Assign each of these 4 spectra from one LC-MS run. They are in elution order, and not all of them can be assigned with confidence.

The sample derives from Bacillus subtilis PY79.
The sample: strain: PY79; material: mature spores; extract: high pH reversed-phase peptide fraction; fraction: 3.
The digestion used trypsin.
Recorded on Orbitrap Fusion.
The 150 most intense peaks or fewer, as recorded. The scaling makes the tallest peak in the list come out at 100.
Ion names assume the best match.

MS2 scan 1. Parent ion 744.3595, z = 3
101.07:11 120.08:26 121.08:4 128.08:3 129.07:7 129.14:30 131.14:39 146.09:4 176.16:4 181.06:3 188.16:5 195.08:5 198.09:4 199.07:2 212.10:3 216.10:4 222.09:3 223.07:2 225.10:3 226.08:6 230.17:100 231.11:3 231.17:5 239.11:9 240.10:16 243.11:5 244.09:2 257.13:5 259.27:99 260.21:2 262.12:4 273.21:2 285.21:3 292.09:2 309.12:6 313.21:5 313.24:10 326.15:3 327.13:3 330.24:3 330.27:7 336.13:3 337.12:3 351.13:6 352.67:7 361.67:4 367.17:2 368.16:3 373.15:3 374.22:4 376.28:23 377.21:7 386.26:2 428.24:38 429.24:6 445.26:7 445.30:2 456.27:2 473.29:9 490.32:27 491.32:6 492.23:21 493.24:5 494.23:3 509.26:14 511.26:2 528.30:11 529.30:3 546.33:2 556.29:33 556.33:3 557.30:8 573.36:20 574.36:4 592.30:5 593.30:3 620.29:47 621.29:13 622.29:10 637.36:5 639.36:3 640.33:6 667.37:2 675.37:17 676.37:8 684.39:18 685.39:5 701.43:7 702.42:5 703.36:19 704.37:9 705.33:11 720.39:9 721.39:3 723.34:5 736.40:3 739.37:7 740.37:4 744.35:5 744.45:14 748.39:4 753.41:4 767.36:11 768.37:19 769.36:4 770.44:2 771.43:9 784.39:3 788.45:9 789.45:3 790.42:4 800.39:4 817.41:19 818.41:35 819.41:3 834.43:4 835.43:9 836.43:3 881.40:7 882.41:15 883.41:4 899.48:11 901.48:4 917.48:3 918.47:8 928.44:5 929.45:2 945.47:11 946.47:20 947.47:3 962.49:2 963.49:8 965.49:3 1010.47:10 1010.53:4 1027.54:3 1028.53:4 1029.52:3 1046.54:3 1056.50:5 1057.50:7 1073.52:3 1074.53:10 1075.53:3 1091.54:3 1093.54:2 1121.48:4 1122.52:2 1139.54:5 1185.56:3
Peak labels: 101.07: Imm-Q, 120.08: Imm-F, 121.08: Imm-F iso1, 129.14: reporter, 131.14: reporter, 230.17: tag ion, 231.17: tag ion iso1, 376.28: y_1, 377.21: b_1, 428.24: b_2-CH4SO, 429.24: b_2-CH4SO iso1, 473.29: y_2-NH3, 490.32: y_2, 491.32: y_2 iso1, 492.23: b_2, 493.24: b_2 iso1, 556.29: b_3-CH4SO, 557.30: b_3-CH4SO iso1, 592.30: a_3, 593.30: a_3 iso1, 620.29: b_3, 621.29: b_3 iso1, 622.29: b_3 iso2, 703.36: b_4-CH4SO, 704.37: b_4-CH4SO iso1, 739.37: a_4, 740.37: a_4 iso1, 767.36: b_4, 768.37: b_4 iso1, 769.36: b_4 iso2, 817.41: b_5-CH4SO, 818.41: b_5-CH4SO iso1, 819.41: b_5-CH4SO iso2, 881.40: b_5, 882.41: b_5 iso1, 883.41: b_5 iso2, 945.47: b_6-CH4SO, 946.47: b_6-CH4SO iso1, 947.47: b_6-CH4SO iso2, 965.49: y_6, 1073.52: b_7-CH4SO, 1074.53: b_7-CH4SO iso1, 1075.53: b_7-CH4SO iso2
Leading candidate: (+229.16)-M(+15.99)DQFNQQQQ(+0.98)SQMNK(+229.16) with an M+1 precursor
How sure: likely, 65%
Next best: (+229.16)-M(+15.99)DQFNQQQ(+0.98)QSQMNK(+229.16) with an M+1 precursor, long shot, 15%

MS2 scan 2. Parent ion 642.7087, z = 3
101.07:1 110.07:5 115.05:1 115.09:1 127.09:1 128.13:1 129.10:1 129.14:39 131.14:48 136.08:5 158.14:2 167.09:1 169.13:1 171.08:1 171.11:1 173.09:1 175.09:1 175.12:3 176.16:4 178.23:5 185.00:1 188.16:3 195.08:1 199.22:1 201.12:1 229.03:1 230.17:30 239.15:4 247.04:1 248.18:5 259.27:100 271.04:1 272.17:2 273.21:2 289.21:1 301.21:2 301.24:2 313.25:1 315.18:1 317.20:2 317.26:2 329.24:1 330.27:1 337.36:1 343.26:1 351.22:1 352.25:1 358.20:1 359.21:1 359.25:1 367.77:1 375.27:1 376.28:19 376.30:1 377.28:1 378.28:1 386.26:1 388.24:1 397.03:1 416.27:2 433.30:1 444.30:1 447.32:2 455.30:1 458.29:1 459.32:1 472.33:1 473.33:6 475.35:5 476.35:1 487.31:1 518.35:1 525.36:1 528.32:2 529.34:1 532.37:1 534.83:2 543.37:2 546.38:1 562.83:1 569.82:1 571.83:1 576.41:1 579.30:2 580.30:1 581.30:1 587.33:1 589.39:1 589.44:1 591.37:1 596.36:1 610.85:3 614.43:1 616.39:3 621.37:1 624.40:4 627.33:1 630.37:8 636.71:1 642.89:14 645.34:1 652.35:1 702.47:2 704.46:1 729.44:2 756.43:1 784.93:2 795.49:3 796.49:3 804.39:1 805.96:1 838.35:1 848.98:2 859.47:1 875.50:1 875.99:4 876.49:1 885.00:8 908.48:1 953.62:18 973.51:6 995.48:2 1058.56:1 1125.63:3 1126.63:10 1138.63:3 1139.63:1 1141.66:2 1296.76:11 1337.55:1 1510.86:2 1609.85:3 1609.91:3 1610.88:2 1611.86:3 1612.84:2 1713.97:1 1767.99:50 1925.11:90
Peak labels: 128.13: reporter, 129.14: reporter, 131.14: reporter, 230.17: tag ion, 289.21: a_1, 317.20: b_1, 359.25: y_1-NH3, 376.28: y_1, 377.28: y_1 iso1, 378.28: y_1 iso2, 416.27: b_2, 473.33: y_2, 534.83: y_5^2+, 630.37: b_4, 636.71: parent-H2O^3+, 729.44: b_5, 995.48: b_7, 1296.76: y_7, 1510.86: y_9, 1609.91: y_10
Leading candidate: (+229.16)-SVVDVEDTK(+229.16)PK(+229.16) with a sodium ion in place of a proton (+21.982 Da); the site is not settled
How sure: toss-up, 40%

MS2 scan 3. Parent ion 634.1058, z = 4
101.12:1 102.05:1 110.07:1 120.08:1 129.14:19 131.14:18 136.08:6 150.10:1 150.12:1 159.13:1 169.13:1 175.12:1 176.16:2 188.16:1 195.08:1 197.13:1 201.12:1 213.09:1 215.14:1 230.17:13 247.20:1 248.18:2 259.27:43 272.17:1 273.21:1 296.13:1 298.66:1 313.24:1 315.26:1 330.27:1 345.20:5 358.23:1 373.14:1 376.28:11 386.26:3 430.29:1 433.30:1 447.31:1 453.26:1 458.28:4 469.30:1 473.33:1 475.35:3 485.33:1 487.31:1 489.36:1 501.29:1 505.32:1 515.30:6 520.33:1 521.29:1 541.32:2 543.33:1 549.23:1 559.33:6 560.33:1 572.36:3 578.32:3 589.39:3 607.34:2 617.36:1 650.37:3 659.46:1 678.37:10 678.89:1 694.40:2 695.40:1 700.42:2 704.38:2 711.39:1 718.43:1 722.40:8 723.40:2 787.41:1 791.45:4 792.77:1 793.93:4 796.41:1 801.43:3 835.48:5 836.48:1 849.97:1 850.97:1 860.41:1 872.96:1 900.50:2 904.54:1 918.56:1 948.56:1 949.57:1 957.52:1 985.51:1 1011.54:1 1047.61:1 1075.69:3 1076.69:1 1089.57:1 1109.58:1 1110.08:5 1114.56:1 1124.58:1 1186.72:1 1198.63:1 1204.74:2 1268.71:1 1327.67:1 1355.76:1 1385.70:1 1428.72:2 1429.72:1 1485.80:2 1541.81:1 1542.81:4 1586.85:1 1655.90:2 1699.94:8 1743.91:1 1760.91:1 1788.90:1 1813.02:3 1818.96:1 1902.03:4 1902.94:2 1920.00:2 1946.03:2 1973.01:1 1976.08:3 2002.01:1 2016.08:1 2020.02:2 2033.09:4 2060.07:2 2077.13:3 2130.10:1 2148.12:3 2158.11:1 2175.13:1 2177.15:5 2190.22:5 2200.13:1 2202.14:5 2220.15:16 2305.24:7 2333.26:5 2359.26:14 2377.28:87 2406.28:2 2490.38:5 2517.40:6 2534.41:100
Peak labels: 102.05: Imm-E, 129.14: reporter, 131.14: reporter, 136.08: Imm-Y, 230.17: tag ion, 345.20: b_1, 376.28: y_1, 430.29: a_2, 458.28: b_2, 475.35: y_2, 541.32: b_3-H2O, 559.33: b_3, 560.33: b_3 iso1, 572.36: y_3-NH3, 589.39: y_3, 694.40: a_4, 695.40: a_4 iso1, 700.42: y_4-H2O, 704.38: b_4-H2O, 718.43: y_4, 722.40: b_4, 723.40: b_4 iso1, 835.48: b_5, 836.48: b_5 iso1, 849.97: y_10^2+, 948.56: b_6, 949.57: b_6 iso1, 1075.69: y_5, 1076.69: y_5 iso1, 1186.72: y_6-H2O, 1204.74: y_6, 1355.76: y_7
Leading candidate: (+229.16)-DITYLLTEEEK(+229.16)ENVK(+229.16) and a sodium ion in place of a proton (+21.982 Da), position not fixed by the fragments
How sure: very likely, 90%

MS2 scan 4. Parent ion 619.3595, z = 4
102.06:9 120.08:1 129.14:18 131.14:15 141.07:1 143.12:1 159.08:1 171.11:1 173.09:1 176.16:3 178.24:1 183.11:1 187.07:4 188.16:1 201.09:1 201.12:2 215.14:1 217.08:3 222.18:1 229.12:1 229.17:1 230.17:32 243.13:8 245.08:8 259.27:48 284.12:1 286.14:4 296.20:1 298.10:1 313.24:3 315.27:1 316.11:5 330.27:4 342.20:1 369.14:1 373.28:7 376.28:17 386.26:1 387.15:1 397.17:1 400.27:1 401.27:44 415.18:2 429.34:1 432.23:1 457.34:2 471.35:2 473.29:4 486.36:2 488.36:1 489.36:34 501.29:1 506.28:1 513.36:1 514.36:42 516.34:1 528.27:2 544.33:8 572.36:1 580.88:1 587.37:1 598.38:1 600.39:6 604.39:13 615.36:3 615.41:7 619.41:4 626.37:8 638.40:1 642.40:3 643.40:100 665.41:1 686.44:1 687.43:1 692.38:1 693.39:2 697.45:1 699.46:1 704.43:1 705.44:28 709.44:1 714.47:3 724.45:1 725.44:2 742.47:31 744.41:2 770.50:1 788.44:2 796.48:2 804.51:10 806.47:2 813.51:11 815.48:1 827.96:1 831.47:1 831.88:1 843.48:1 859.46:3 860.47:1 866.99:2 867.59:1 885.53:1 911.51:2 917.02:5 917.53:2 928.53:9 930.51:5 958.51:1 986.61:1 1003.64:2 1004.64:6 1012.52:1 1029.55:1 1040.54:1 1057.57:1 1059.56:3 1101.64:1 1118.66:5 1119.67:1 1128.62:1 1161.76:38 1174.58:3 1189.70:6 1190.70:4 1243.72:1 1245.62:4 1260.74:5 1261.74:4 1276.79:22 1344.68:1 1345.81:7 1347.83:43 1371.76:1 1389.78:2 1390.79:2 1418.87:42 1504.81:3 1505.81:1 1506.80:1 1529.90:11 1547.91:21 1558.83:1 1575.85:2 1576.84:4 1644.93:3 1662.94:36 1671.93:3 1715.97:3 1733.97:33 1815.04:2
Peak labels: 102.06: Imm-E, 129.14: reporter, 131.14: reporter, 143.12: Imm-K(ac), 159.08: AD-CO internal, 171.11: VA internal, 173.09: EA-CO internal, 183.11: VT-H2O internal, 187.07: AD internal, 201.09: EA internal, 201.12: VT internal, 215.14: LE-CO internal, 217.08: TD internal, 229.12: EV internal, 230.17: tag ion, 243.13: LE internal, 245.08: DE internal, 286.14: VAD internal, 298.10: ADE-H2O internal, 316.11: ADE internal, 342.20: LEV internal, 376.28: y_1, 387.15: ADEA internal, 415.18: EVAD internal, 429.34: K(+229.16)V-CO internal, 457.34: K(+229.16)V internal, 471.35: y_2-H2O, 473.29: DK(+229.16) internal, 489.36: y_2, 544.33: ADK(+229.16) internal, 572.36: DK(+229.16)V internal, 604.39: y_3, 615.36: AADK(+229.16) internal, 642.40: b_3, 643.40: ADK(+229.16)V internal, 665.41: y_8-H2O^2+, 687.43: y_4-H2O, 705.44: y_4, 724.45: b_4-NH3, 804.51: y_5, 917.02: y_13^2+, 917.53: y_13^2+ iso1, 1161.76: y_6, 1276.79: y_7, 1347.83: y_8, 1418.87: y_9, 1529.90: y_10-H2O, 1547.91: y_10, 1644.93: y_11-H2O, 1662.94: y_11, 1715.97: y_12-H2O, 1733.97: y_12, 1815.04: y_13-H2O
Leading candidate: (+229.16)-K(+42.01)LEVADEAADK(+229.16)VTDLK(+229.16)
How sure: likely, 75%